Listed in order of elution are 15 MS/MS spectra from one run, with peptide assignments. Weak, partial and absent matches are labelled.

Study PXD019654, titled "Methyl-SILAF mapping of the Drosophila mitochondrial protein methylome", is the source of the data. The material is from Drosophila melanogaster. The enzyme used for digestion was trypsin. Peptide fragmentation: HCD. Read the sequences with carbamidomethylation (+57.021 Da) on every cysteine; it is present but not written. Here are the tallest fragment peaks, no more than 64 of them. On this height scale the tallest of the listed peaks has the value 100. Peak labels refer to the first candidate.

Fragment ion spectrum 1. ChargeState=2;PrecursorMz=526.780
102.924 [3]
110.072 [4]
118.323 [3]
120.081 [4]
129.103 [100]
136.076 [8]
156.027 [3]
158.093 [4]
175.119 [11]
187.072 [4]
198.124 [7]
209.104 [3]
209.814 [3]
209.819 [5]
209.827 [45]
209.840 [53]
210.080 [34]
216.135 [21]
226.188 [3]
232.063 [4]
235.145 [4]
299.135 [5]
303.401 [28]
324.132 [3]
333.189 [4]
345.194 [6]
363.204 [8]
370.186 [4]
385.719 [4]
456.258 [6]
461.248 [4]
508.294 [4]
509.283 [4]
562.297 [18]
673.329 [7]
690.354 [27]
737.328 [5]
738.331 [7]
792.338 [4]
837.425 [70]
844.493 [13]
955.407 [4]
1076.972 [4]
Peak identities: F immonium (120.081), y1-NH3+ (158.093), y1+ (175.119), b2-H2O+ (198.124), b2+ (216.135), y3+ (333.189), b3-H2O+ (345.194), b3+ (363.204), y4+ (461.248), y5+ (562.297), y6-NH3+ (673.329), y6+ (690.354), y7+ (837.425)
Suggested sequence: SKFQTQTGR 99%
PTMs: none
From protein: LD35843p (Dmel\CG8187, Q7K1W5)

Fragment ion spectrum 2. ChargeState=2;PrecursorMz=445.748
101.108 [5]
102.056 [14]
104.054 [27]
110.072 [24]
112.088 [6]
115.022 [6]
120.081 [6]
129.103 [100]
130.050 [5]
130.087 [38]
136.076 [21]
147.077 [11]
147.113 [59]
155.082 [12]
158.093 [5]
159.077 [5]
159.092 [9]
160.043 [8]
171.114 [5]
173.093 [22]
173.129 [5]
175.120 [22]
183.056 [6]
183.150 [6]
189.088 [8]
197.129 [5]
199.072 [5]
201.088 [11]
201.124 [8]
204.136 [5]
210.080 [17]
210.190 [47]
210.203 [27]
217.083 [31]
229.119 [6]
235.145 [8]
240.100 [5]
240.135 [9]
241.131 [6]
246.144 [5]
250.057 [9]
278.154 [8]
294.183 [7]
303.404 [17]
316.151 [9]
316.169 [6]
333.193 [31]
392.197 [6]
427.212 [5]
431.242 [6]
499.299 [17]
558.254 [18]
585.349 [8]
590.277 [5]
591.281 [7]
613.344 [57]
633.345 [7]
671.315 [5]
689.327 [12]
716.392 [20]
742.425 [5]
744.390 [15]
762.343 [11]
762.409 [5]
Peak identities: K immonium (101.108), M immonium (104.054), R-NH3 immonium (112.088), y1-H2O+ (129.103), y1-NH3+ (130.087), y1+ (147.113), b2-NH3+ (241.131), y2+ (278.154), y3+ (392.197), b4+ (499.299), a5+ (585.349), b5+ (613.344), y5+ (633.345), a6+ (716.392), b6+ (744.390)
Suggested sequence: TRIQNMK 70%; alternatively something unlisted 30%

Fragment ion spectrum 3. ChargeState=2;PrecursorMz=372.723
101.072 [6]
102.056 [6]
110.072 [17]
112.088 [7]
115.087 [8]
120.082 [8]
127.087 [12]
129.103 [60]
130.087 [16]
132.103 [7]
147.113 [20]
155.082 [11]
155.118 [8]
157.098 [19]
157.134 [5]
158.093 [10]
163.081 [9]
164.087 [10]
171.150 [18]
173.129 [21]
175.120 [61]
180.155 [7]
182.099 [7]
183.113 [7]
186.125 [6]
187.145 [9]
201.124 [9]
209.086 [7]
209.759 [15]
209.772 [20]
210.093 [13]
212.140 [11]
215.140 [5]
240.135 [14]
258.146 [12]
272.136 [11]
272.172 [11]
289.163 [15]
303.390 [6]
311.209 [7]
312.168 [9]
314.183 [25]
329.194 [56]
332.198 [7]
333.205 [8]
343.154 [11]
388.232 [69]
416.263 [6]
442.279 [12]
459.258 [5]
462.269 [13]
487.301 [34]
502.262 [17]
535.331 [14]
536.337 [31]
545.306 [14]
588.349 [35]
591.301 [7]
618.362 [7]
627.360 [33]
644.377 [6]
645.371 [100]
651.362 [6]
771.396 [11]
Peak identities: R-NH3 immonium (112.088), a2+ (129.103), b2+ (157.098), y1-NH3+ (158.093), internal TV-CO (173.129), y1+ (175.120), internal TV-H2O (183.113), internal TV (201.124), b3-H2O+ (240.135), b3+ (258.146), y2-NH3+ (272.136), y2+ (289.163), y6-H2O++ (314.183), y3+ (388.232), y4+ (487.301), y5+ (588.349), y6-H2O+ (627.360), y6+ (645.371)
Suggested sequence: VGTVVNR 95%
PTMs: none
From protein: Small ribosomal subunit protein eS4 (RpS4, P41042)

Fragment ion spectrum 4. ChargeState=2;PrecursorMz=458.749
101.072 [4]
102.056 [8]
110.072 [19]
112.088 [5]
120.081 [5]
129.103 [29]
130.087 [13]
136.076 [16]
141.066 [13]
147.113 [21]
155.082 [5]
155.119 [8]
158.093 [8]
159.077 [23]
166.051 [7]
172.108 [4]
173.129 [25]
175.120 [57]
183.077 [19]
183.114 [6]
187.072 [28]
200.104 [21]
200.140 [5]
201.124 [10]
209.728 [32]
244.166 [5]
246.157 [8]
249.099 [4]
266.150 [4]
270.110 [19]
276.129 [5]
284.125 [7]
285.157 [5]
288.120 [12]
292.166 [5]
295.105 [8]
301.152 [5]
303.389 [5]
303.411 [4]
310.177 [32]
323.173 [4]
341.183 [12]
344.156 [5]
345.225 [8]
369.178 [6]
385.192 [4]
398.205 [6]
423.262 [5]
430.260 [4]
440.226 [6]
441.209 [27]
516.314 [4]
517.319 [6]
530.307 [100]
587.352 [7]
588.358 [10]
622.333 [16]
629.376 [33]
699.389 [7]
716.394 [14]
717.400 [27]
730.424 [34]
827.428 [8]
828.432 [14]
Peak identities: E immonium (102.056), R-NH3 immonium (112.088), y1-NH3+ (158.093), a2+ (159.077), y1+ (175.120), b2+ (187.072), y2+ (246.157), b3-H2O+ (270.110), internal VAN (285.157), b3+ (288.120), y3+ (345.225), b4-H2O+ (369.178), y5+ (530.307), y6+ (629.376), y7+ (730.424)
Suggested sequence: GETVANVAR 95%
PTMs: none

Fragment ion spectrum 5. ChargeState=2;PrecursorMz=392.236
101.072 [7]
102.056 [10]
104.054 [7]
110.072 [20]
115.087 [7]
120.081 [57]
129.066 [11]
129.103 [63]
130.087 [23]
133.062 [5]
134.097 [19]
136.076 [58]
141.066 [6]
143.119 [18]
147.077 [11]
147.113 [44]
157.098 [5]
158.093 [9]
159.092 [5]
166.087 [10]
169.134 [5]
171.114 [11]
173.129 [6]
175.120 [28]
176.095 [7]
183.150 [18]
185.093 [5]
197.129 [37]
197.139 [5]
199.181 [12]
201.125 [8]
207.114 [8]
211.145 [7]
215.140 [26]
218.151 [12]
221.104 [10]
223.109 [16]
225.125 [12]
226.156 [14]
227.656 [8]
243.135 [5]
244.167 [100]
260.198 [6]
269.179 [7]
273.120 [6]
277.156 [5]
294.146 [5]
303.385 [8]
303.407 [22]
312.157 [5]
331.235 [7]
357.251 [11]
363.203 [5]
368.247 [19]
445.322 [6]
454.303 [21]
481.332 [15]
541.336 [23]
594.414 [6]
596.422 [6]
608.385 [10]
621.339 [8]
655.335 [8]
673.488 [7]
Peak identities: a1+ (102.056), y1-H2O+ (129.103), y1-NH3+ (130.087), y1+ (147.113), a2+ (215.140), b2-H2O+ (225.125), y2-H2O+ (226.156), y4++ (227.656), b2+ (243.135), y2+ (244.167), b3-H2O+ (312.157), y3+ (357.251), y4+ (454.303), y5+ (541.336)
Suggested sequence: ELSPLPK 90%
PTMs: none
From protein: threonine--tRNA ligase (ThrRS, Q8MRL7)

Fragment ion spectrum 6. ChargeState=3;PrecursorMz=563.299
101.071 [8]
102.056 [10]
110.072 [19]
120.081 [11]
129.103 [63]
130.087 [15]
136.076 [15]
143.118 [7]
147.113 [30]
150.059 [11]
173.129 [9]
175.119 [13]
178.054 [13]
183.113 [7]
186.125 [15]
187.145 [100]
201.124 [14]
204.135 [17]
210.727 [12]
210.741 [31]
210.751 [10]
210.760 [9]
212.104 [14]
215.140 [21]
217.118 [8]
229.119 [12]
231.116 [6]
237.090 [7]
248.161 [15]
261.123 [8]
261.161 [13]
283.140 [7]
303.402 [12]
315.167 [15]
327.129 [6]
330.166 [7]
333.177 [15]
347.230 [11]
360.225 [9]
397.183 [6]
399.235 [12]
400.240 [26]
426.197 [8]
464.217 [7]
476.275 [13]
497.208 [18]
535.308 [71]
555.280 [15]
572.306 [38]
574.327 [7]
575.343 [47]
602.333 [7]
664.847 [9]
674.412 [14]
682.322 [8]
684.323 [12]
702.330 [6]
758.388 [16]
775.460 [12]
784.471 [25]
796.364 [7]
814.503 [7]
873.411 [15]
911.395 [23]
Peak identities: a1+ (102.056), y1-H2O+ (129.103), y1-NH3+ (130.087), y1+ (147.113), y2+ (248.161), y3+ (347.230), y4+ (476.275), b5-H2O+ (555.280), y5+ (575.343), y6+ (674.412), b6-H2O+ (684.323), b6+ (702.330), y7+ (775.460)
Suggested sequence: EDKTVEPNTVVEVTK 99%
PTMs: none
From protein: GrpE protein homolog, mitochondrial (Roe1, P48604)

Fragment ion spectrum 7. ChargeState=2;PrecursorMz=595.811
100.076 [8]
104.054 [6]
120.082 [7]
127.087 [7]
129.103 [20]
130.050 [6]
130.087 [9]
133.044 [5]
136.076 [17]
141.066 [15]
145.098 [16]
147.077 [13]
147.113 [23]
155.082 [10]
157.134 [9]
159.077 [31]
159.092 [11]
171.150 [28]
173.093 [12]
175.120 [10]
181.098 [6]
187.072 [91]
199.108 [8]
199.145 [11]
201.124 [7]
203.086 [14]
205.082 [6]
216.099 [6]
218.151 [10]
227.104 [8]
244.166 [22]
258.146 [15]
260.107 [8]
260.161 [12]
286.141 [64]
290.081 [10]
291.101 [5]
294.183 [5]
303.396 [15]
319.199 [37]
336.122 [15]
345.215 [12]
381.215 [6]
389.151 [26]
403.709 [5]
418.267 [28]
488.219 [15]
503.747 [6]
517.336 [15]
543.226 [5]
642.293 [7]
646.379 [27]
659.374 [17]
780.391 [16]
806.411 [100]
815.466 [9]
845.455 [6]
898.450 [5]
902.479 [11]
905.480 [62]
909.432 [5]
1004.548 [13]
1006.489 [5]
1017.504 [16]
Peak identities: -
Suggested sequence: none found

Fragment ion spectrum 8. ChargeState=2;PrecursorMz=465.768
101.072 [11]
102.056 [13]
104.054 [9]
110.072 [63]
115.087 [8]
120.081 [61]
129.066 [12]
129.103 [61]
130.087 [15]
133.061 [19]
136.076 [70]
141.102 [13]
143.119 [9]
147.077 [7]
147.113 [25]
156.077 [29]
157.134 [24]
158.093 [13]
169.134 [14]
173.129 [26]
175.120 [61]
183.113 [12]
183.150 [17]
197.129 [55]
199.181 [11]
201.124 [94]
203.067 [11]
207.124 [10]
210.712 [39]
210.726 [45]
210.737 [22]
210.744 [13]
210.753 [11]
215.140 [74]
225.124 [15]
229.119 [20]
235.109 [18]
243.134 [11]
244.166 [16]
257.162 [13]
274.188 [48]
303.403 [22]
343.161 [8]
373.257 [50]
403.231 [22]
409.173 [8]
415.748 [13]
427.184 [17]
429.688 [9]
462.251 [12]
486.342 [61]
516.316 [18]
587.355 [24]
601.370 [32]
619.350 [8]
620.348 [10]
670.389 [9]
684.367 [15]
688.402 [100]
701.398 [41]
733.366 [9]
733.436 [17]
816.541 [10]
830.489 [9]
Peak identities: a1+ (102.056), y1-NH3+ (158.093), y1+ (175.120), a2+ (215.140), b2-H2O+ (225.124), b2+ (243.134), y2-NH3+ (257.162), y2+ (274.188), y3+ (373.257), b4-H2O+ (427.184), y4+ (486.342), y5+ (601.370), y6-H2O+ (670.389), y6+ (688.402)
Suggested sequence: ELSDLVVR 95%
PTMs: none
From protein: Transcription termination factor 3, mitochondrial (mTerf3, Q9VPD5)

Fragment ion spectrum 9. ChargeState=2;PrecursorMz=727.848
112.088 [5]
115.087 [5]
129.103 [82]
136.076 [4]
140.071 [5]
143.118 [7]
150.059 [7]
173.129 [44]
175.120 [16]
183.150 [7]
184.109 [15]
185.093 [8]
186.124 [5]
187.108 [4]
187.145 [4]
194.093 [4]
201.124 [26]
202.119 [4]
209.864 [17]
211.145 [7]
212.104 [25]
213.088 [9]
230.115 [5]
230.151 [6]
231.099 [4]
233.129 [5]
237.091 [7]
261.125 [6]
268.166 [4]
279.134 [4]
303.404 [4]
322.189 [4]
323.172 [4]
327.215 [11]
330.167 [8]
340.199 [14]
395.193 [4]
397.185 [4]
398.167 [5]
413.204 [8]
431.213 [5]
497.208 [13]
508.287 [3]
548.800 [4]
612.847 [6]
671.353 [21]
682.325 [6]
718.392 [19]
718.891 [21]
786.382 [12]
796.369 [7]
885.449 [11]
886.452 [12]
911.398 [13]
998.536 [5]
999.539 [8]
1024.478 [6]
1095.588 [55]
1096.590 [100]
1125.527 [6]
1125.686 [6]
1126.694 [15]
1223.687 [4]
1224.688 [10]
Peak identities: -
Suggested sequence: none found

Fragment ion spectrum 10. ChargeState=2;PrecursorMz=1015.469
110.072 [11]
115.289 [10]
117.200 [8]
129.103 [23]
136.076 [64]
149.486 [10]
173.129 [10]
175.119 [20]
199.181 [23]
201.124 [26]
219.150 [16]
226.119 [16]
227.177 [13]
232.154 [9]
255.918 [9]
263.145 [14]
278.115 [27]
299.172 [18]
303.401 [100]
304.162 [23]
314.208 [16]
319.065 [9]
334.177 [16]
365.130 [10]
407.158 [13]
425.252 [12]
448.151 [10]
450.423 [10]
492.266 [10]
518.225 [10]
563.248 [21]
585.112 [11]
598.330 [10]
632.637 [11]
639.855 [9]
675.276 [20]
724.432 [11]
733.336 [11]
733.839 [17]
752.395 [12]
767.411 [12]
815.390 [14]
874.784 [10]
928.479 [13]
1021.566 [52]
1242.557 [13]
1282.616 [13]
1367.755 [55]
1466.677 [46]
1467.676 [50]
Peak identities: -
Suggested sequence: no peptide assigned

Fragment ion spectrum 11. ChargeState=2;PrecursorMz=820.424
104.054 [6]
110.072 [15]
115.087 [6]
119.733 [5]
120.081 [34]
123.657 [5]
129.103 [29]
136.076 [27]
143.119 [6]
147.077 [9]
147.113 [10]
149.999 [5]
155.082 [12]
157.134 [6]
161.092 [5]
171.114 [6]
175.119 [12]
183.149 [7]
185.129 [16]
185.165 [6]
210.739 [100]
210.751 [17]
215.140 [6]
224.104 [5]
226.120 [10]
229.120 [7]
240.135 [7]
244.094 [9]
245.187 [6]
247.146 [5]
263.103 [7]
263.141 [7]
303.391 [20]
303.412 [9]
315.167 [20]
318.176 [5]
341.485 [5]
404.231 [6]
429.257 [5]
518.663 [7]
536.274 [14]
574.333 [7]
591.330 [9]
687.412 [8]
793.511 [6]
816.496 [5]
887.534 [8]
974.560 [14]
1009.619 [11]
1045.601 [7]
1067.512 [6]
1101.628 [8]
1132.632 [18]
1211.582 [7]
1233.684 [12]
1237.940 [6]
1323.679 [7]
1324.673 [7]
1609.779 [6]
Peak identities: Y immonium (136.076), y1+ (175.119), b3+ (244.094), y6+ (574.333), y7+ (687.412), y9+ (887.534), y10+ (974.560), y11+ (1045.601), y12+ (1132.632), y13+ (1233.684)
Suggested sequence: DAGYTSASTVLSVGGVR 99%
PTMs: none

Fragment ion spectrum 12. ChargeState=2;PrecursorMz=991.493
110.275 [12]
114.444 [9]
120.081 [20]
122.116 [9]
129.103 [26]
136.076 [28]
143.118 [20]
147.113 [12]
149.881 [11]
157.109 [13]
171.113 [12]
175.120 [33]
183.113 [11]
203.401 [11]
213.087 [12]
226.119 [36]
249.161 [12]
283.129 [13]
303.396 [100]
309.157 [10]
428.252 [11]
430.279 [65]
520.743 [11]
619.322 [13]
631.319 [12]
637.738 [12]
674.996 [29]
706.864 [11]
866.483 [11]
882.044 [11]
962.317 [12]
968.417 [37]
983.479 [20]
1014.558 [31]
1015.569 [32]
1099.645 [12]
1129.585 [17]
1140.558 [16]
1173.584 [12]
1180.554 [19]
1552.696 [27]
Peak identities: F immonium (120.081), Y immonium (136.076), y1-H2O+ (157.109), y1+ (175.120), y4+ (430.279), b7+ (968.417), y9+ (1014.558), y9+ 13C (1015.569), y10+ (1129.585), b9+ (1180.554), b12+ (1552.696)
Suggested sequence: REFQYEDVLEQDAALR 80%; alternatively something unlisted 20%

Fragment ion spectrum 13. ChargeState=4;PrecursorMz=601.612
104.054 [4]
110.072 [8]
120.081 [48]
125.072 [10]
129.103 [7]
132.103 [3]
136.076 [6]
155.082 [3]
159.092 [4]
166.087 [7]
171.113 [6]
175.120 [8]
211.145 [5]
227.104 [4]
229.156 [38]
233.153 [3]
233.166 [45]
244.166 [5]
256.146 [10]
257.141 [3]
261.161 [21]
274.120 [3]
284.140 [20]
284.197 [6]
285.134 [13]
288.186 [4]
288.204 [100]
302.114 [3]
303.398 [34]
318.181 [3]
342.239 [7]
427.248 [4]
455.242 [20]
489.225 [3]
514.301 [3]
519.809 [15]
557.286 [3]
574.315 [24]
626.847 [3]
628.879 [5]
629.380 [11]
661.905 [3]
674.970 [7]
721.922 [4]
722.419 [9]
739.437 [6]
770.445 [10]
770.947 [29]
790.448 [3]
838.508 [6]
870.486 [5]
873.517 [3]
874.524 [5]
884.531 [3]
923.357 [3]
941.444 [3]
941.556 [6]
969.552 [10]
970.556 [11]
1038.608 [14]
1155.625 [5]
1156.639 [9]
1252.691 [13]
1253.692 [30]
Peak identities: M immonium (104.054), y1-H2O+ (129.103), y2+ (244.166), y11++ (519.809), b7+ (739.437), b8+ (838.508), y9+ (884.531), y10+ (941.556), b9+ (969.552), b9+ 13C (970.556), y11+ (1038.608)
Suggested sequence: TKLGLPEVMLGLLPGGGGTVRLPK 90%
PTMs: none
From protein: Trifunctional enzyme subunit alpha, mitochondrial (Mtpalpha, Q9V397)

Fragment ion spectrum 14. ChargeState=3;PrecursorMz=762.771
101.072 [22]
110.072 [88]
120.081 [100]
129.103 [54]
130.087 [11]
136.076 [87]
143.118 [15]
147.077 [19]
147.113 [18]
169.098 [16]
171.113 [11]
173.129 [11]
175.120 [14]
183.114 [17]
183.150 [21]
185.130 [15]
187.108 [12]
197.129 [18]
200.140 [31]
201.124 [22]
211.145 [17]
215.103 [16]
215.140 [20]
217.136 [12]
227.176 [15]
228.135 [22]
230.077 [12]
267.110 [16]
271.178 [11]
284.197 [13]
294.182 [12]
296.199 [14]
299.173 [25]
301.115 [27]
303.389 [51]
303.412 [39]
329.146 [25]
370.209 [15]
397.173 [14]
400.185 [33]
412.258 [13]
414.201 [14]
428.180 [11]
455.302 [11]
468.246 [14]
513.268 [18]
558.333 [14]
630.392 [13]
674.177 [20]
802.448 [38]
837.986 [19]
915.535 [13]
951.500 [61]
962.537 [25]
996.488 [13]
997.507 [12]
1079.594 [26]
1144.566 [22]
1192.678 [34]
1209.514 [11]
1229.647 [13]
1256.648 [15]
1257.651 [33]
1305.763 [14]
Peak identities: Q immonium (101.072), F immonium (120.081), y1-H2O+ (129.103), y1-NH3+ (130.087), y1+ (147.113), a2+ (187.108), b2+ (215.103), internal VAG (228.135), internal ALV (284.197), y2+ (294.182), internal NAL (299.173), internal DNA (301.115), b3+ (329.146), b4+ (400.185), internal DNAL (414.201), b5+ (513.268), y16++ (837.986), y8+ (951.500), y9+ (1079.594), y10+ (1192.678), y11+ (1305.763)
Suggested sequence: VDNALVAGAGLILKPTMSLQFK 99%
PTMs: none

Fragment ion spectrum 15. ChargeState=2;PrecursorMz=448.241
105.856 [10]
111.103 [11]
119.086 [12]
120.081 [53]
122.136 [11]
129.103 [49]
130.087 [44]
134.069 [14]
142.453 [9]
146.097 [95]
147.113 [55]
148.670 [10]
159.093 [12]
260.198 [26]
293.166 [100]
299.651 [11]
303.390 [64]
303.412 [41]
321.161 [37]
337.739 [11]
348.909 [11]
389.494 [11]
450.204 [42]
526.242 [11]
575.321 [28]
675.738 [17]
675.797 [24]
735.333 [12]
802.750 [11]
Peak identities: -
Suggested sequence: not identified